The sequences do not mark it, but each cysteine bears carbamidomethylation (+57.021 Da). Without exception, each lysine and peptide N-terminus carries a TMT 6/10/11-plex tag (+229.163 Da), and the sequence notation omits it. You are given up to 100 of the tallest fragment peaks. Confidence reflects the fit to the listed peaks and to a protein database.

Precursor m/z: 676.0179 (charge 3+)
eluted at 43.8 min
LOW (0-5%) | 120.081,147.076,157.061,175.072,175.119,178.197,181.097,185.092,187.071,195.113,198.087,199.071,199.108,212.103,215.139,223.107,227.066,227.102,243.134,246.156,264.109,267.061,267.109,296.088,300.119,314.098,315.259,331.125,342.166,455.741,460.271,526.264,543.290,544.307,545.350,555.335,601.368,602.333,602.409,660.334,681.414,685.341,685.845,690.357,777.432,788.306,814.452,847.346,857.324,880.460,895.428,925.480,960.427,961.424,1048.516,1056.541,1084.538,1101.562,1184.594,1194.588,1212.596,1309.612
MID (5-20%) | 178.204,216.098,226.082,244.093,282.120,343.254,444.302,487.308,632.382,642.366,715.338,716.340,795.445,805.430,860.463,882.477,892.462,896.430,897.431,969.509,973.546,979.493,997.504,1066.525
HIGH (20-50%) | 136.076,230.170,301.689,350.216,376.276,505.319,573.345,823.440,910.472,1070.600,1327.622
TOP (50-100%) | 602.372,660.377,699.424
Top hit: LTESYSSSQDPPEK, secure, 99%
Mods: only the fixed ones; Formula: C82[13C]8H142N18[15N]2O32; Calculated mass: 2025.0308 Da; Precursor error: +0.5 ppm; Cleavages seen: 13 of 13; Precursor neutral mass: 2025.032 Da
Labelled peaks: 699.424 y4; 602.372 y3; 660.377 b4; 301.689 y3(2+); 376.276 y1; 350.216 y4(2+); 823.440 b5; 573.345 b3; 230.170 tag ion; 505.319 y2; 910.472 b6; 136.076 imm(Y); 1327.622 b10; 642.366 b4-18; 979.493 b7-18; 795.445 a5; 892.462 b6-18; 343.254 b1; 997.504 b7; 805.430 b5-18; 1066.525 b8-18; 444.302 b2; 244.093 QD internal; 969.509 a7; 632.382 a4; 216.098 SQ internal; 882.477 a6; 487.308 y2-18; 1056.541 a8; 315.259 a1; 1084.538 b8; 1212.596 b9; 545.350 a3; 814.452 y5; 1194.588 b9-18; 331.125 SQD internal; 199.108 PE-28 internal; 198.087 SQ-18 internal; 175.072 SS internal; 147.076 SS-28 internal; 681.414 y4-18; 1184.594 a9; 1309.612 b10-18; 227.102 PE internal; 555.335 b3-18; 157.061 SS-18 internal; 195.113 PP internal; 925.480 y6-17

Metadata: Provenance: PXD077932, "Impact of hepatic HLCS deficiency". In terms of species, the sample is from Mus musculus. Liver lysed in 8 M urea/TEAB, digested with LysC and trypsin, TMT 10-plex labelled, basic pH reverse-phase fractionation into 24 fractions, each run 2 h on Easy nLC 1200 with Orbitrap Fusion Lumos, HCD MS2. Proteolysis was carried out with trypsin. Spectra were acquired by HCD fragmentation; the instrument was Orbitrap Fusion Lumos.